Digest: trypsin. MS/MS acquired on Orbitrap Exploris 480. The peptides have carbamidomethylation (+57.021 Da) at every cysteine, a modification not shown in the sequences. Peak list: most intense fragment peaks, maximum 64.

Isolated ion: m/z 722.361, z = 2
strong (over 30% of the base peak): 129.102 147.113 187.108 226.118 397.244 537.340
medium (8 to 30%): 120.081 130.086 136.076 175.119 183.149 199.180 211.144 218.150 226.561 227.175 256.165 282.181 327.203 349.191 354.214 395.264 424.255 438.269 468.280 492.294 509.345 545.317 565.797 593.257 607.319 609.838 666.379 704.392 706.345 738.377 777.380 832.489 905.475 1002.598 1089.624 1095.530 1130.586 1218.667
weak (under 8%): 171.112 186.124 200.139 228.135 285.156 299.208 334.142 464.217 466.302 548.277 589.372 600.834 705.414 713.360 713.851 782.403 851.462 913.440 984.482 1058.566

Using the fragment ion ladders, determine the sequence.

The neutral mass of the precursor (m/z 722.361, 2+) is 1442.707 Da.

We read the y series from the C-terminus, starting from water plus a proton (19.018):
y1 147.113: +128.095 = K
y2 218.150: +71.037 = A
y3 349.191: +131.041 = M
y4 464.217: +115.026 = D
y5 593.257: +129.040 = E
y6 706.345: +113.088 = L/I
y7 777.380: +71.035 = A
y8 905.475: +128.095 = K
y10 1130.586: +225.111 = tentatively P + Q, order unknown
Remaining mass between the last y ion and MH+: 313.13 = a gap, left open

b ladder, read from the N-terminal end, beginning with a proton (1.007):
b? 738.377: +737.370 = a gap, left open
b? 851.462: +113.085 = L/I
b? 1095.530: +244.068 = tentatively D + E, order unknown
How far from the last b ion to MH+ minus water? 330.17 = a gap, left open

Reading, N- to C-terminus: [313.13 Da][225.111 Da]KALEDMAK (unresolved stretches are given as masses). Leu and Ile weigh the same, so both are written L.

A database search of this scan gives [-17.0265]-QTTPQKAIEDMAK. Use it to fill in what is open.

313.13 Da is [-17.0265]-QTT, whose residues add up to 313.127.
225.111 Da is PQ, whose residues add up to 225.111.
Calculated mass 1442.708 Da; observed 1442.707 Da.

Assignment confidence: very high, 99%
Labelled peaks:
| m/z | ion |
|---|---|
| 129.10 | y1-H2O+ |
| 130.09 | y1-NH3+ |
| 147.11 | y1+ |
| 200.14 | y2-H2O+ |
| 218.15 | y2+ |
| 349.19 | y3+ |
| 354.21 | internal PQK |
| 464.22 | y4+ |
| 565.80 | y10++ |
| 593.26 | y5+ |
| 607.32 | y11-H2O++ |
| 706.35 | y6+ |
| 713.36 | p-H2O++ |
| 713.85 | p-NH3++ |
| 738.38 | b7+ |
| 777.38 | y7+ |
| 851.46 | b8+ |
| 905.48 | y8+ |
| 1095.53 | b10+ |
| 1130.59 | y10+ |